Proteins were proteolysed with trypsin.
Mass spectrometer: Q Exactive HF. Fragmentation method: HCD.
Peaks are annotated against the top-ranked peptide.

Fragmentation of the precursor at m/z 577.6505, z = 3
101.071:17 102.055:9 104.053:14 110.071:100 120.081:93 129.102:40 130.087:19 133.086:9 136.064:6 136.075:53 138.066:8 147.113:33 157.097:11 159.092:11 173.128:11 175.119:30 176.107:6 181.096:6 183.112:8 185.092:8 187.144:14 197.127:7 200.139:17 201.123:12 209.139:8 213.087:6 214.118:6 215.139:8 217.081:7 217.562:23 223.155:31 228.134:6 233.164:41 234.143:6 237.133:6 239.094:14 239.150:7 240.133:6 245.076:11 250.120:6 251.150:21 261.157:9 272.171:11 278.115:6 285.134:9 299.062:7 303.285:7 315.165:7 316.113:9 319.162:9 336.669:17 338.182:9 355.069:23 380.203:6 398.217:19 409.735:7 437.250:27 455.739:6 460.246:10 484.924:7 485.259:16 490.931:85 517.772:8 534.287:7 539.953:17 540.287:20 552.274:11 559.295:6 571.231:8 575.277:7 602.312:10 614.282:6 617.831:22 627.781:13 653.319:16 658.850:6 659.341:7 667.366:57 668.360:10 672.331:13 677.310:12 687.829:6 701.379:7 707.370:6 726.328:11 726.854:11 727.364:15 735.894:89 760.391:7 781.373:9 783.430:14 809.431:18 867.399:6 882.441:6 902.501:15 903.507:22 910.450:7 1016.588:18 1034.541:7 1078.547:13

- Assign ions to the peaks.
  imm Q at 101.071 | imm H at 110.071 | imm F at 120.081 | imm Y at 136.075 | y1 at 175.119 | a2 at 233.164 | b2 at 261.157 | y2 at 338.182 | b3-18 at 380.203 | b3 at 398.217 | y3 at 437.250 | y12(3+) at 490.931 | y13(3+) at 539.953 | y13(3+) isotope at 540.287 | y4 at 552.274 | y10(2+) at 617.831 | y5 at 653.319 | y11-17(2+) at 658.850 | y11(2+) at 667.366 | y12(2+) at 735.894 | y6 at 781.373 | y13(2+) at 809.431 | y7 at 882.441 | y9 at 1078.547

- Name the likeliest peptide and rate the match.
  1. LFHVRPVTQTDVYR [confident, 99%]